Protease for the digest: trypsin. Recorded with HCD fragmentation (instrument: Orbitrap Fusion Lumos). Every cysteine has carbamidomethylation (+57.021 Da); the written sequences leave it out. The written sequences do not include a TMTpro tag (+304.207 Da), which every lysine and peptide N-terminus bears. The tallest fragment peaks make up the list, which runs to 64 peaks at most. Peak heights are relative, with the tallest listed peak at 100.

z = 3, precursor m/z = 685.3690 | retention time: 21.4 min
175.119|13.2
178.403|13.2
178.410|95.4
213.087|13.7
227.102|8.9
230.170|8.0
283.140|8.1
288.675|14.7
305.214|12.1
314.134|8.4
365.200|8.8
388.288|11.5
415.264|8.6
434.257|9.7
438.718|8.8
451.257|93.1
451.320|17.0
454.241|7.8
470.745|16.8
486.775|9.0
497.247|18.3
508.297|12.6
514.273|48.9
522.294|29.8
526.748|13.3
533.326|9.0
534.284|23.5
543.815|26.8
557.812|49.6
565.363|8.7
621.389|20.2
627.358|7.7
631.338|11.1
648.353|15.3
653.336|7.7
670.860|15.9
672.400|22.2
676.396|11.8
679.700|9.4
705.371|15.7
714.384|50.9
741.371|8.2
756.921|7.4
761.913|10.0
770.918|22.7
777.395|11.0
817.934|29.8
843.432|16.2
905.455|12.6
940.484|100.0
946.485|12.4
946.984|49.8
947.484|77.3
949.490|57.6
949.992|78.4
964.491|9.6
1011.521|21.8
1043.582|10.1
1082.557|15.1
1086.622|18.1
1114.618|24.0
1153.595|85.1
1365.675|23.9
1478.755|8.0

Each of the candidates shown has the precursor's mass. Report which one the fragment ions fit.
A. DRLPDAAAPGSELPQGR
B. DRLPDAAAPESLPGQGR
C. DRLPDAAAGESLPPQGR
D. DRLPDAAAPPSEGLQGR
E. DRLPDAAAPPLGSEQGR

DRLPDAAAPESLPGQGR, choice B. Matching the b and y ions to the spectrum gives 17 for A, 22 for B, 16 for C, 17 for D and 17 for E.

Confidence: 0.99
Interpreted peaks:
y1	175.119
y5	514.273
y6	627.358
y7	714.384
y8	843.432
y9	940.484
y9++	470.745
y10	1011.521
y11	1082.557
y12	1153.595
y14	1365.675
y15	1478.755
y16++	817.934
b2++	288.675
b5++	451.257
b6++	486.775
b7	1043.582
b7++	522.294
b8	1114.618
b8++	557.812
b10++	670.860
b12++	770.918
y5-NH3	497.247
b3-NH3	672.400
b11-H2O++	705.371
b12-H2O++	761.913
a8	1086.622
precursor-NH3+++	679.700
internal-PD	213.087
internal-PE	227.102
internal-PGQ	283.140
internal-PES	314.134
whole tag	305.214